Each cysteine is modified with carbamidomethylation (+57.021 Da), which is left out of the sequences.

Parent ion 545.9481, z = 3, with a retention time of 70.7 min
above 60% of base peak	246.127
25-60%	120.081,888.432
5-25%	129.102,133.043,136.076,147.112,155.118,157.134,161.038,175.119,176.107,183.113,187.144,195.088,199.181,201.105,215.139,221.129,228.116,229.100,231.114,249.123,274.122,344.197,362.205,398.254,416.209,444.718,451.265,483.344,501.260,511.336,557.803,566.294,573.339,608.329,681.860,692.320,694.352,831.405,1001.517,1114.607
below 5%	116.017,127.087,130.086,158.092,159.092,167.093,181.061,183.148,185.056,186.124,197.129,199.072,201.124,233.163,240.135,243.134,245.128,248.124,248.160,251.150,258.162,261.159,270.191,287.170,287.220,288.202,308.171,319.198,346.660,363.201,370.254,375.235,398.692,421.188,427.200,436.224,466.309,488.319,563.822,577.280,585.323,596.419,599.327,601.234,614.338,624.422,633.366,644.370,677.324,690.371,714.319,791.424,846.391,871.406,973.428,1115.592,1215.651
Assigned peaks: F immonium = 120.081 | a1 = 133.043 | Y immonium = 136.076 | y1-17 = 158.092 | int. GH-28 = 167.093 | y1 = 175.119 | int. TL-28 = 187.144 | int. GH = 195.088 | int. TL-18 = 197.129 | int. TL = 215.139 | int. FT-28 = 221.129 | int. FT-18 = 231.114 | int. LF-28 = 233.163 | a2 = 246.127 | int. FT = 249.123 | int. LF = 261.159 | y2-18 = 270.191 | b2 = 274.122 | y2 = 288.202 | int. LGH = 308.171 | int. LFT-18 = 344.197 | int. LFT = 362.205 | y6^2 = 416.209 | b3 = 421.188 | y7^2 = 444.718 | y3 = 451.265 | y8^2 = 501.260 | y9^2 = 557.803 | y4 = 566.294 | y10-18^2 = 599.327 | y10^2 = 608.329 | y5-17 = 677.324 | y11^2 = 681.860 | y5 = 694.352 | y6 = 831.405 | y7-17 = 871.406 | y7 = 888.432 | y8 = 1001.517 | y9 = 1114.607 | y10 = 1215.651
Top hit: CLFTLLGHQDYIR
ID confidence: 99%
Modifications: only the fixed ones | Mass error: -0.9 ppm | Share of listed intensity explained: 67% | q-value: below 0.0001 | Protein match: Coatomer subunit alpha (DPMN_160863, A0A9D4ENX9) | Residues: 147-159 | Taxon: Dreissena polymorpha | Observed mass: 1634.822 Da | Order not fixed by the main ion series: C1-L2

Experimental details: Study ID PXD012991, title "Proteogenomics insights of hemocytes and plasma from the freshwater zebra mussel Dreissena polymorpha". The sample derives from Dreissena polymorpha. The digesting enzyme was trypsin. Acquisition instrument: Q Exactive.